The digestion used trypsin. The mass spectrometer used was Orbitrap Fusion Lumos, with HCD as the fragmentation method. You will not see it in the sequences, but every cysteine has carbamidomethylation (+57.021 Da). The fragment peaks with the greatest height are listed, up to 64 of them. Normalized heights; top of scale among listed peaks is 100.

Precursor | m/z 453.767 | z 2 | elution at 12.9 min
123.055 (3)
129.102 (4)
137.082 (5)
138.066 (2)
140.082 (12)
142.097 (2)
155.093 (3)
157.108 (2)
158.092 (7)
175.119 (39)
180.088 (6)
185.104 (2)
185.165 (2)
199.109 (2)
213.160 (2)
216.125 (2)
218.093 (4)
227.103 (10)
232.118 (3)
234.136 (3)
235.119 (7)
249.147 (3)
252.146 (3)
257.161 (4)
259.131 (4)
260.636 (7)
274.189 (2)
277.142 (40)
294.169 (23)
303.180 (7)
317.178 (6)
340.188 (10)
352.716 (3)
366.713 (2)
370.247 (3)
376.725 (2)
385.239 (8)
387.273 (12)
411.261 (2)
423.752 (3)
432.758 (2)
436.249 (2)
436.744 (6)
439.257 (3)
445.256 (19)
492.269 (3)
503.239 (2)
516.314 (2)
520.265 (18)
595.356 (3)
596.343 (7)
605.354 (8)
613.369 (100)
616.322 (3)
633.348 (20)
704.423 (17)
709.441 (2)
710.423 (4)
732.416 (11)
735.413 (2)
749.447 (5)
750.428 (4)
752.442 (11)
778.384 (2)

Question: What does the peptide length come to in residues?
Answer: Its length is 7 residues.

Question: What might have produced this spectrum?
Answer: HRPELVR, probability 99%

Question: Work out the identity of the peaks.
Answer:
157.108,y1-H2O
158.092,y1-NH3
175.119,y1
185.165,int LV-CO
199.109,int PE-CO
213.160,int LV
227.103,int PE
257.161,y2-NH3
260.636,b4++
274.189,y2
277.142,b2-NH3
294.169,b2
317.178,b5++
340.188,int PEL
366.713,b6++
370.247,y3-NH3
376.725,y6-NH3++
385.239,y6++
387.273,y3
439.257,int PELV
445.256,precursor-NH3++
492.269,a4
503.239,b4-NH3
516.314,y4
520.265,b4
595.356,y5-H2O
596.343,y5-NH3
605.354,a5
613.369,y5
616.322,b5-NH3
633.348,b5
704.423,a6
732.416,b6
752.442,y6-NH3

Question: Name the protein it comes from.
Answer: Estradiol 17 beta-dehydrogenase 5 (Akr1c6, P70694), residues 90 to 96; the same sequence is also encoded elsewhere (other genes: 3).

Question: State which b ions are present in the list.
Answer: b2, b4, b5 and b6.

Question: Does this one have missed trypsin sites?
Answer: None were missed.